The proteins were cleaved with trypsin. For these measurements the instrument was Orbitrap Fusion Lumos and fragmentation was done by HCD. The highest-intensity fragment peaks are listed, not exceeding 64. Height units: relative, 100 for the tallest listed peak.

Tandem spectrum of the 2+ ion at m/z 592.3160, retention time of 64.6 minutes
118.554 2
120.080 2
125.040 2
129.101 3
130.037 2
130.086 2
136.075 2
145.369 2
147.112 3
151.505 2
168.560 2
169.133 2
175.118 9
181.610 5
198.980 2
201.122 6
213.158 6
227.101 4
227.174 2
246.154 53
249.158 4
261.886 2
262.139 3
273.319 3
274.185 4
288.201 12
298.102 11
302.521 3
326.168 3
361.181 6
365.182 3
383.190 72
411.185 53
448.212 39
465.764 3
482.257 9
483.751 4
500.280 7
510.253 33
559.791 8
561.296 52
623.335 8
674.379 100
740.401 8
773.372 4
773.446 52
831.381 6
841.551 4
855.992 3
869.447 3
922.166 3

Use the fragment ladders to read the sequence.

Since the precursor at m/z 592.3160 has charge 2+, its neutral mass is 1182.617 Da.

Reading from the C-terminal end, the y series starts at water plus a proton (19.018):
y1 175.118: +156.100 = R
y2 246.154: +71.036 = A
y3 361.181: +115.027 = D
y4 448.212: +87.031 = S
y5 561.296: +113.084 = L/I
y6 674.379: +113.083 = L/I
y7 773.446: +99.067 = V
Mass difference, last y ion to MH+: 410.18 = an open gap

b series from the N-terminal end, starting value H+ (1.007):
b 298.102: +297.095 = possibly C(+57.02) + H (order not shown)
b 411.185: +113.083 = L/I
b 510.253: +99.068 = V
b 623.335: +113.082 = L/I

Sequence with mass gaps: [297.095]LVLLSDAR. Each L may be isoleucine.

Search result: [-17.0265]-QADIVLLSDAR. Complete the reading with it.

[-17.0265]-QAD weighs 297.096, for the gap of 297.095.
The whole peptide comes to 1182.624 Da, against 1182.617 measured.

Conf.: near certain
Matched peaks:
y_1	175.118
internal-LS	201.122
internal-IV	213.158
internal-LL	227.174
y_2	246.154
b_3	298.102
y_3	361.181
a_4	383.190
b_4	411.185
y_4	448.212
a_5	482.257
b_5	510.253
y_5	561.296
b_6	623.335
y_6	674.379
y_7	773.446